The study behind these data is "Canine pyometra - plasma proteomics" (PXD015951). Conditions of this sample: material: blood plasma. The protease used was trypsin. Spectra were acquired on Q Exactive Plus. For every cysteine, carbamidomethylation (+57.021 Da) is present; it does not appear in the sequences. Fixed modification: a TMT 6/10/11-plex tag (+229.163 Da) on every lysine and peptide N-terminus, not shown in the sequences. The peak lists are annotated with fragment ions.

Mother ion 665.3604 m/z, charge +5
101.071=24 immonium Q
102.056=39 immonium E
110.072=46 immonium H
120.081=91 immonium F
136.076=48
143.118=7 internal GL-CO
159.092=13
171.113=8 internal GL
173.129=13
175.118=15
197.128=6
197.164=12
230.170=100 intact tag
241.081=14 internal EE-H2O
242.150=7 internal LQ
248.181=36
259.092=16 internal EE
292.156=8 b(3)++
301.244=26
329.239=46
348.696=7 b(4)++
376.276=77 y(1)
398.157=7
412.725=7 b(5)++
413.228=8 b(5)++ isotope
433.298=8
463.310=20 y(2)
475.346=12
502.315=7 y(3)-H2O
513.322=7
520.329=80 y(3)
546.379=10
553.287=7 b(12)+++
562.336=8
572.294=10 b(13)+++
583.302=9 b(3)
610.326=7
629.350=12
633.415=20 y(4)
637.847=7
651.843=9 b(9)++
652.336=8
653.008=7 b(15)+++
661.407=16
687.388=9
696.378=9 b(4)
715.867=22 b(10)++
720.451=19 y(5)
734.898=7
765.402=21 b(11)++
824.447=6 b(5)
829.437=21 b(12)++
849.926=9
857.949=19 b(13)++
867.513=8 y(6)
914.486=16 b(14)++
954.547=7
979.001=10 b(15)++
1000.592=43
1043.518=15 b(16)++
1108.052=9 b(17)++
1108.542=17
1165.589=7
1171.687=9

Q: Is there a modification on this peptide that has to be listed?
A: Modifications to report: none.

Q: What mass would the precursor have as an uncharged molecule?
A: (m/z − 1.00728) × 5 = 3321.766 Da.

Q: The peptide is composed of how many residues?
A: Length: 25 residues.

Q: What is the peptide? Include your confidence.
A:
  SHELQLNNHQVQGLEEELQFSLGSK (prob. 90%)

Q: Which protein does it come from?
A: C4a anaphylatoxin (LOC481722, A0A8P0PB17), residues 1495 to 1519 (shared; other genes: 1).

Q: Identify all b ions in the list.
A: b3, b4, b5, b9, b10, b11, b12, b13, b14, b15, b16 and b17.

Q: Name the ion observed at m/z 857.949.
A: That's b(13)++ at m/z 857.949, in other words the first 13 residues (SHELQLNNHQVQG), charge 2+.